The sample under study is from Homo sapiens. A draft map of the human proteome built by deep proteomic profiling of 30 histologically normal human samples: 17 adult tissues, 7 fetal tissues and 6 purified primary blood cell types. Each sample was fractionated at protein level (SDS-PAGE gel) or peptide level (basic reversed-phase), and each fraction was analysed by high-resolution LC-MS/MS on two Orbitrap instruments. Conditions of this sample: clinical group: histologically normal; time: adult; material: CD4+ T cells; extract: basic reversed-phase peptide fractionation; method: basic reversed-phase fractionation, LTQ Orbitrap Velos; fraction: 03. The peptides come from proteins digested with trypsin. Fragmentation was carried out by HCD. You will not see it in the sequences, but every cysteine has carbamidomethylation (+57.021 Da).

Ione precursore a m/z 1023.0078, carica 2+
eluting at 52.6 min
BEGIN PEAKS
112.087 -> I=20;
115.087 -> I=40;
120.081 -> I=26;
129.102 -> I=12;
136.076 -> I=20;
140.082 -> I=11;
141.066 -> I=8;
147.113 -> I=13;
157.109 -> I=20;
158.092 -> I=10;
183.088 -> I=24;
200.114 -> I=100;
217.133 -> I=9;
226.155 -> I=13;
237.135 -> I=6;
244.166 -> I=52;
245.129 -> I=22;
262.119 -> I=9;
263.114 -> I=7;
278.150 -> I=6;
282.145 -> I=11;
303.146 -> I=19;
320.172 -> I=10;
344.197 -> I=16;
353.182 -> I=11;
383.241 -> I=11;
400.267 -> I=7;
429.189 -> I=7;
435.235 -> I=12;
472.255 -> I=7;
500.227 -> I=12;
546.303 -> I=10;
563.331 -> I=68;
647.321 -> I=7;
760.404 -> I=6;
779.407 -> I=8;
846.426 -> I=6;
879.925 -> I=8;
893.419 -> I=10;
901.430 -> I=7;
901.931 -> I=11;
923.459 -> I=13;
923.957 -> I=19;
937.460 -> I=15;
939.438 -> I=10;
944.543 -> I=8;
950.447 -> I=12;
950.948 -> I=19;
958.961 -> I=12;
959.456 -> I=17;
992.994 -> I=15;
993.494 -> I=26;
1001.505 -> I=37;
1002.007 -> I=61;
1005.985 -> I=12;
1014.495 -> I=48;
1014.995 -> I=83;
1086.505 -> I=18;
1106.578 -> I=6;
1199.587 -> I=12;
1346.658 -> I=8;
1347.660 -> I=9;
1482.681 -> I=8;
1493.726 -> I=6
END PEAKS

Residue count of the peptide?
A total of 16 residues.

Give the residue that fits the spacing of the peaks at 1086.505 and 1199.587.
The spacing comes out at 113.082. That corresponds to leucine or isoleucine (L/I), residue mass 113.084.

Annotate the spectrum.
147.113 y1, 244.166 y2, 400.267 y3, 563.331 y4, 779.407 y6, 939.438 y7, 1086.505 y8, 1199.587 y9, 1346.658 y10, 1493.726 y11, 923.459 y15^2+, 200.114 b1, 846.426 b7, 1106.578 b9, 1482.681 b12, 901.430 b14^2+, 129.102 y1-H2O, 226.155 y2-H2O, 383.241 y3-NH3, 546.303 y4-NH3, 1014.495 parent-NH3^2+, 282.145 internal PPS, 353.182 internal PPSA, 647.321 internal PPSAFF, 112.087 immonium R-NH3, 120.081 immonium F, 136.076 immonium Y, 901.931 b14^2+ 13C, 923.957 y15^2+ 13C, 1014.995 parent-NH3^2+ 13C, 1347.660 y10 13C

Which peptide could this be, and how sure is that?
[Carbamyl]-RPPSAFFLFCSEYRPK
Confidence: 0.99

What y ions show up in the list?
y1, y2, y3, y4, y6, y7, y8, y9, y10, y11 and y15.